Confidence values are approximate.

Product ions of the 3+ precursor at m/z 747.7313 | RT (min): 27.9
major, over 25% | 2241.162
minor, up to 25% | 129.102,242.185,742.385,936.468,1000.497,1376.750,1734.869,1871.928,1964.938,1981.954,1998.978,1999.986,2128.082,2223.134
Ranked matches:
- IKQHNEDVLEYKRRNGLE (confidence 0.90)
Modified residues: none | Chemical formula: C96H157N31O31 | Monoisotopic mass: 2240.1662 Da | Error: +2.6 ppm | Share of listed intensity explained: 82% | Bonds covered: 5 of 17 | Residues whose order the peaks leave open: N5-D7, V8-E18
Annotation: b2 = 242.185; y15++ = 936.468; y16++ = 1000.497; y11 = 1376.750; y14 = 1734.869; y15 = 1871.928; y16 = 1999.986; y17 = 2128.082; prec = 2241.162

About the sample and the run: In terms of species, the sample is from Bos taurus. The peptides went into the measurement without being digested by a protease.